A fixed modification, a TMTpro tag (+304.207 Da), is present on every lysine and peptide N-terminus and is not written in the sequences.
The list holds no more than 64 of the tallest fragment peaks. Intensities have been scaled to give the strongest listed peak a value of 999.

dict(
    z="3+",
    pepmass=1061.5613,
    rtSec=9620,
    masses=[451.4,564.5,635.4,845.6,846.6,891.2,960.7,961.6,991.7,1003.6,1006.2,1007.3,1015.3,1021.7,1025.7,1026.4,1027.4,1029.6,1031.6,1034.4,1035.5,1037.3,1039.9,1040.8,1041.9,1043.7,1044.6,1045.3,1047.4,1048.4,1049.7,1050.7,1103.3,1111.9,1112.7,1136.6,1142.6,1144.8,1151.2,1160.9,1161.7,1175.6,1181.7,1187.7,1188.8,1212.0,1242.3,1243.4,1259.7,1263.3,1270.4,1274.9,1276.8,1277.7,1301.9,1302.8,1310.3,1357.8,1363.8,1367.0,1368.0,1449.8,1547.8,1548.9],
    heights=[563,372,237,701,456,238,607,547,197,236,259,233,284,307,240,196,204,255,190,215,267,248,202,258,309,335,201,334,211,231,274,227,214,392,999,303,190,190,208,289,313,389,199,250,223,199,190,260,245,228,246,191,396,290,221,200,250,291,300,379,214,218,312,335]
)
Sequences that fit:
1. IEDALDDSIGDVWDFNLDPIALK: very high, 99%
PTMs: only the fixed ones; Precursor mass error: -1.9 ppm; Cleavages seen: 10 of 22; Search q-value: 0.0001; Source protein: WASH complex subunit 4 (WASHC4, Q2M389); Location: 45-67; Species: Homo sapiens; Neutral mass: 3181.662 Da; Residues whose order the peaks leave open: I1-D6, D7-I9, G10-V12, D14-F15, N16-L17, P19-I20
Annotation: y1 451.4, y2 564.5, y3 635.4, y5 845.6, y6 960.7, y8 1187.7, y10 1449.8, y17++ 1111.9, b9 1276.8, b12 1547.8, b20++ 1274.9, b22++ 1367.0, b22-H2O++ 1357.8, y8 isotope 1188.8, b9 isotope 1277.7, b12 isotope 1548.9

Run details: The sample derives from Homo sapiens. Experimental condition: strain: HEK293T; material: cultured cells; extract: AHA-labelled newly synthesized proteins, streptavidin enrichment. Peptides were generated by digestion with trypsin. Recorded with CID fragmentation (instrument: Orbitrap Fusion Lumos). MS2 resolution: low (0.5 m/z tolerance).